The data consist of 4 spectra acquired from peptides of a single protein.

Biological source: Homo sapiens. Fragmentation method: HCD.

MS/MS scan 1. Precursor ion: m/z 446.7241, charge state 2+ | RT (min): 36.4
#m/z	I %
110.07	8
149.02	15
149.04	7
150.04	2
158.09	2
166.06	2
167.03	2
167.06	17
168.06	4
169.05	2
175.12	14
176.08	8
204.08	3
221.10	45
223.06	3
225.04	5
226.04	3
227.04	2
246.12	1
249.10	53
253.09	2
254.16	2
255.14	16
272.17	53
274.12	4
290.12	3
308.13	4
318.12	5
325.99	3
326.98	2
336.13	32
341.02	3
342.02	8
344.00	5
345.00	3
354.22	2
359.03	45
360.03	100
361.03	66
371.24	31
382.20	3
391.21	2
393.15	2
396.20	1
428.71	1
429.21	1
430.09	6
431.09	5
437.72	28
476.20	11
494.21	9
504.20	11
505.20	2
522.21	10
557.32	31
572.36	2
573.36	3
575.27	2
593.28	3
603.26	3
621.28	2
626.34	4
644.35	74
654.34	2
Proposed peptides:
1) [-17.0265]-QHSWVPR	firm
Matched peaks: 175.12 -> y1 | 272.17 -> y2 | 371.24 -> y3 | 557.32 -> y4 | 644.35 -> y5 | 391.21 -> y6(2+) | 249.10 -> b2 | 336.13 -> b3 | 522.21 -> b4 | 621.28 -> b5 | 158.09 -> y1-NH3 | 254.16 -> y2-H2O | 255.14 -> y2-NH3 | 354.22 -> y3-NH3 | 626.34 -> y5-H2O | 382.20 -> y6-H2O(2+) | 318.12 -> b3-H2O | 504.20 -> b4-H2O | 253.09 -> b4-NH3(2+) | 603.26 -> b5-H2O | 221.10 -> a2 | 308.13 -> a3 | 494.21 -> a4 | 593.28 -> a5 | 437.72 -> prec-H2O(2+) | 246.12 -> internal-SW-CO | 274.12 -> internal-SW | 110.07 -> imm(H)

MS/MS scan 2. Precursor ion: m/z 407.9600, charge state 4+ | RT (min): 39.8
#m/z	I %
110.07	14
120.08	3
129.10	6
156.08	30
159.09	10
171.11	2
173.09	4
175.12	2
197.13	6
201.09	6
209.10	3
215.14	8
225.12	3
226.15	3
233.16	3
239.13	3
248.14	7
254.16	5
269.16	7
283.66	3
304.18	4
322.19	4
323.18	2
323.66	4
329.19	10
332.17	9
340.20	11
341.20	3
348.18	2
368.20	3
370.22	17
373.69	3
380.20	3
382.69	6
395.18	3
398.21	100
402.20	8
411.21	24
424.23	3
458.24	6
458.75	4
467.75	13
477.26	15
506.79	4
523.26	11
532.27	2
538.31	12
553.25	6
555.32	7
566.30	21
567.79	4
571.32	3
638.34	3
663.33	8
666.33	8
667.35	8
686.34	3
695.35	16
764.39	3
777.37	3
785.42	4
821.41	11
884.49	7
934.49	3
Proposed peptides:
1) RPSGPAELGTWHALH	good
Matched peaks: 156.08 -> y1 | 269.16 -> y2 | 340.20 -> y3 | 477.26 -> y4 | 239.13 -> y4(2+) | 663.33 -> y5 | 332.17 -> y5(2+) | 764.39 -> y6 | 382.69 -> y6(2+) | 821.41 -> y7 | 411.21 -> y7(2+) | 934.49 -> y8 | 467.75 -> y8(2+) | 532.27 -> y9(2+) | 567.79 -> y10(2+) | 254.16 -> b2 | 341.20 -> b3 | 398.21 -> b4 | 248.14 -> b5(2+) | 566.30 -> b6 | 283.66 -> b6(2+) | 695.35 -> b7 | 348.18 -> b7(2+) | 322.19 -> y3-H2O | 373.69 -> y6-H2O(2+) | 402.20 -> y7-H2O(2+) | 458.75 -> y8-H2O(2+) | 523.26 -> y9-H2O(2+) | 323.18 -> b3-H2O | 380.20 -> b4-H2O | 424.23 -> b9-H2O(2+) | 370.22 -> a4 | 538.31 -> a6 | 667.35 -> a7 | 171.11 -> internal-LG | 173.09 -> internal-AE-CO | 201.09 -> internal-AE | 209.10 -> internal-HA | 395.18 -> internal-WHA | 110.07 -> imm(H) | 159.09 -> imm(W)

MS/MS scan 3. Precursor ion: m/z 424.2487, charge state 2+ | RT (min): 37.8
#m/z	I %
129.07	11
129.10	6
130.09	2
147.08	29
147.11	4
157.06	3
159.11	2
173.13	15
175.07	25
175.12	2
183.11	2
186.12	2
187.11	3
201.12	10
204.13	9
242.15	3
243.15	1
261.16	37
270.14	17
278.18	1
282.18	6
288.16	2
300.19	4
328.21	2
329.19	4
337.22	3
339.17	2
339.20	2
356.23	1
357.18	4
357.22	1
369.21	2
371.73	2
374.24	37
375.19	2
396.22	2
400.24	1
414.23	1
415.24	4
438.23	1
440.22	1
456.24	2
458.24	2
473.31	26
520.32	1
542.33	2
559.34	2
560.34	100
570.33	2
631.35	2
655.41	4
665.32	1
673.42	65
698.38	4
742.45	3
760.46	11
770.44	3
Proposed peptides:
1) SSLSVLGGK	firm
Matched peaks: 147.11 -> y1 | 204.13 -> y2 | 261.16 -> y3 | 374.24 -> y4 | 473.31 -> y5 | 560.34 -> y6 | 673.42 -> y7 | 337.22 -> y7(2+) | 760.46 -> y8 | 175.07 -> b2 | 288.16 -> b3 | 375.19 -> b4 | 129.10 -> y1-H2O | 130.09 -> y1-NH3 | 186.12 -> y2-H2O | 187.11 -> y2-NH3 | 243.15 -> y3-H2O | 356.23 -> y4-H2O | 357.22 -> y4-NH3 | 542.33 -> y6-H2O | 655.41 -> y7-H2O | 328.21 -> y7-H2O(2+) | 742.45 -> y8-H2O | 371.73 -> y8-H2O(2+) | 157.06 -> b2-H2O | 270.14 -> b3-H2O | 357.18 -> b4-H2O | 456.24 -> b5-H2O | 147.08 -> a2 | 415.24 -> prec-H2O(2+) | 173.13 -> internal-SL-CO | 183.11 -> internal-SL-H2O | 201.12 -> internal-SL | 282.18 -> internal-LSV-H2O | 300.19 -> internal-LSV

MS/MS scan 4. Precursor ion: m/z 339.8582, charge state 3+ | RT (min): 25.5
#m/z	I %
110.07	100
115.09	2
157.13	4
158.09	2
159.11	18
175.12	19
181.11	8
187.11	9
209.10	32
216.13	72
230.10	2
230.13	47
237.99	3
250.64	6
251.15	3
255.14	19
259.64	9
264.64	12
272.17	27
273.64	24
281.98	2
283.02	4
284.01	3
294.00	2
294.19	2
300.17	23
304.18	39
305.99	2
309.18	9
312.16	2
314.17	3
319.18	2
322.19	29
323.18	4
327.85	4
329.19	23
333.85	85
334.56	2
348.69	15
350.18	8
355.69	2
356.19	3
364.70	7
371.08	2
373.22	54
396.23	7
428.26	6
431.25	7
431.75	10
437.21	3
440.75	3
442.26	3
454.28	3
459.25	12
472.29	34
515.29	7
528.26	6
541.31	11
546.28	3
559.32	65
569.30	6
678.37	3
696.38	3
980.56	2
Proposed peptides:
1) HALHSVTPR	firm
Matched peaks: 175.12 -> y1 | 272.17 -> y2 | 373.22 -> y3 | 472.29 -> y4 | 559.32 -> y5 | 696.38 -> y6 | 348.69 -> y6(2+) | 440.75 -> y8(2+) | 209.10 -> b2 | 322.19 -> b3 | 459.25 -> b4 | 230.13 -> b4(2+) | 546.28 -> b5 | 273.64 -> b5(2+) | 158.09 -> y1-NH3 | 255.14 -> y2-NH3 | 356.19 -> y3-NH3 | 454.28 -> y4-H2O | 541.31 -> y5-H2O | 678.37 -> y6-H2O | 396.23 -> y7-H2O(2+) | 431.75 -> y8-H2O(2+) | 304.18 -> b3-H2O | 528.26 -> b5-H2O | 264.64 -> b5-H2O(2+) | 314.17 -> b6-H2O(2+) | 364.70 -> b7-H2O(2+) | 181.11 -> a2 | 294.19 -> a3 | 431.25 -> a4 | 333.85 -> prec-H2O(3+) | 159.11 -> internal-SV-CO | 187.11 -> internal-SV | 251.15 -> internal-LH | 110.07 -> imm(H)

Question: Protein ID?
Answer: GAS2-like protein 1 (GAS2L1, Q99501).

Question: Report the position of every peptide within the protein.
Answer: QHSWVPR (454-460), SSLSVLGGK (568-576), RPSGPAELGTWHALH (655-669), HALHSVTPR (666-674).

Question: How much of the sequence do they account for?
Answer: The sequence coverage is 36 of 681 residues, equal to 5%.